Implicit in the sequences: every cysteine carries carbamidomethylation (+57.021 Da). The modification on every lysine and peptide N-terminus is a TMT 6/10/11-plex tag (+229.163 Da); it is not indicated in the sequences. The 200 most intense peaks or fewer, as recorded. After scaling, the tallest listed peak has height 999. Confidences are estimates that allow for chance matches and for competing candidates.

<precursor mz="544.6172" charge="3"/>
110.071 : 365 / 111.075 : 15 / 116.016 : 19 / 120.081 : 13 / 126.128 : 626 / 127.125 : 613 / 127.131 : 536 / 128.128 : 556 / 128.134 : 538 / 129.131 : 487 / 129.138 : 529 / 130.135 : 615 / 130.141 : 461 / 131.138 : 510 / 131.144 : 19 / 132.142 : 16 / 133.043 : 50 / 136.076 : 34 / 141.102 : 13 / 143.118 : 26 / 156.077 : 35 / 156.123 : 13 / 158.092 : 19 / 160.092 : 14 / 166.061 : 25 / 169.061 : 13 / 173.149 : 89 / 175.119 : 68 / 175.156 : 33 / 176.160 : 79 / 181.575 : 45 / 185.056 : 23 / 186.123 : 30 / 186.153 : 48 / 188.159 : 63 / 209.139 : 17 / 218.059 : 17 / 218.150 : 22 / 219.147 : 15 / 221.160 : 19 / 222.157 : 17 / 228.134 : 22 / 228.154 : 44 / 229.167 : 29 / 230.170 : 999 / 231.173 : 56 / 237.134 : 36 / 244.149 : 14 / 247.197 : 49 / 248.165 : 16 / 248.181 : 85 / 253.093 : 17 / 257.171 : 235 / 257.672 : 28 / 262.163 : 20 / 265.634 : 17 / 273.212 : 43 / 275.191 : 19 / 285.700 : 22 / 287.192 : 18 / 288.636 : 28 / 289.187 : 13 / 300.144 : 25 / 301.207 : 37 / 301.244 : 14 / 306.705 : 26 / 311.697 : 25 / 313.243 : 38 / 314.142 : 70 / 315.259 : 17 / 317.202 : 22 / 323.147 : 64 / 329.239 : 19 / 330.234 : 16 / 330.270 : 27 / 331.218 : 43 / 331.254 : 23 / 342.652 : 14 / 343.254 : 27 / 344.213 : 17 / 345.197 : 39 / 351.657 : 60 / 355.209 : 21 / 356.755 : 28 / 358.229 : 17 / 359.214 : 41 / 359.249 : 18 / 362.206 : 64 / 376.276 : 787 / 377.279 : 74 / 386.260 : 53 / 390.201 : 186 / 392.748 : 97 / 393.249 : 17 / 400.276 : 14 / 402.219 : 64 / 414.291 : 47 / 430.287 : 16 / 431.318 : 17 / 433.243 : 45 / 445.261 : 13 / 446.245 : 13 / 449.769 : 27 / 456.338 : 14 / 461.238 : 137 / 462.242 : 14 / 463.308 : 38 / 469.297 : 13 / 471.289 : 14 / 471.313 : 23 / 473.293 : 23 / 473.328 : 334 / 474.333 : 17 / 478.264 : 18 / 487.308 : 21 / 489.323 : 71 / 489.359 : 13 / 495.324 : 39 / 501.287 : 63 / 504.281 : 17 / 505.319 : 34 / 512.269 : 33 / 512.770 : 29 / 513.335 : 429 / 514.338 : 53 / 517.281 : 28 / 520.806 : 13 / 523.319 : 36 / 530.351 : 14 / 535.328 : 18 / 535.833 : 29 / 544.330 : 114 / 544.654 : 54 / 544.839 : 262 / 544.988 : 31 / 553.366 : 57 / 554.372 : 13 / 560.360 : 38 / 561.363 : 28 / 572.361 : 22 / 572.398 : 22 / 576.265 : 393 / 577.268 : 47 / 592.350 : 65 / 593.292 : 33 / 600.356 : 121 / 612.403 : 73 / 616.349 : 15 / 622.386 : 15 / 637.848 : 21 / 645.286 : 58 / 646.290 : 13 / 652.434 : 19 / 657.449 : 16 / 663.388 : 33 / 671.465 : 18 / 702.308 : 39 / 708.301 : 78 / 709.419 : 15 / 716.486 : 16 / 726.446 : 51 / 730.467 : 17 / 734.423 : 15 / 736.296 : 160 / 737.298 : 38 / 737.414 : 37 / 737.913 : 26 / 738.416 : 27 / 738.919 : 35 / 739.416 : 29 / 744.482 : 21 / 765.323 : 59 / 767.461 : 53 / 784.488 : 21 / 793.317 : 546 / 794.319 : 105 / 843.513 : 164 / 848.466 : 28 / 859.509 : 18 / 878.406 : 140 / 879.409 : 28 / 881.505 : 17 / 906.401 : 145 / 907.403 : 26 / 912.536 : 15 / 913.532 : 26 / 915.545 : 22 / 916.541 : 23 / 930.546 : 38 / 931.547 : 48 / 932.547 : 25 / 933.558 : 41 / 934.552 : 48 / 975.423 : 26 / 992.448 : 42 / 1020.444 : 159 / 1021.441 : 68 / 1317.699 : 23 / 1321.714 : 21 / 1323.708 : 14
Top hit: CADCGLNVHK
Reliability: 99%
Mods: only the fixed ones; Precursor error: -1.7 ppm; Matched intensity: 69%; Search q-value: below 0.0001; Species: Mus musculus; Residues the ladder does not order: none
Ions assigned: intact tag at 230.170; y(1)+ at 376.276; reporter at 126.128; reporter at 130.135; reporter at 127.125; reporter at 128.128; b(5)+ at 793.317; reporter at 128.134; reporter at 127.131; reporter at 129.138; reporter at 131.138; reporter at 129.131; reporter at 130.141; y(2)+ at 513.335; b(3)+ at 576.265; imm. H at 110.071; y(2)++ at 257.171; b(1)+ at 390.201; b(4)+ at 736.296; b(7)+ at 1020.444; b(6)+ at 906.401; a(6)+ at 878.406; b(2)+ at 461.238; b(5)+ iso1 at 794.319; a(4)+ at 708.301; y(1)+ iso1 at 377.279; y(3)+ at 612.403; b(7)+ iso1 at 1021.441; a(1)+ at 362.206; a(5)+ at 765.323; intact tag iso1 at 231.173; y(2)+ iso1 at 514.338; y(4)+ at 726.446; imm. C(cam) at 133.043; b(3)+ iso1 at 577.268; a(2)+ at 433.243; a(7)+ at 992.448; y(2)-H2O+ at 495.324; b(4)+ iso1 at 737.298; VH internal at 237.134; a(6)+ iso1 at 879.409; y(2)++ iso1 at 257.672; b(6)+ iso1 at 907.403; y(3)++ at 306.705; LN internal at 228.134; y(4)-NH3++ at 355.209; reporter at 131.144; y(1)-NH3+ at 359.249; CG internal at 218.059; VH-CO internal at 209.139; reporter iso1 at 132.142; imm. H iso1 at 111.075; y(4)-NH3+ at 709.419; b(2)+ iso1 at 462.242
Probable second peptide in the scan: ALRVDNAASEK (3+, m/z 544.65): b(2)+ at 414.291; y(2)+ at 505.319; y(3)+ at 592.350; y(4)+ at 663.388; y(5)+ at 734.423; b(5)+ at 784.488; y(6)+ at 848.466

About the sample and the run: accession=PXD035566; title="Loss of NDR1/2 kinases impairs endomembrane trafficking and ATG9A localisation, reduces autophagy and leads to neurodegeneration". Material from Mus musculus was analysed. Sample details: strain: C57BL/6J background; material: hippocampus; time: postnatal day 20; extract: total proteome (phospho-enrichment flow-through), high-pH reversed-phase fraction; tmt mix: 5 control and 5 Ndr1/2 double knockout hippocampi; fraction: high-pH fraction 4. Cleavage enzyme: trypsin. Setup: Orbitrap Eclipse, HCD.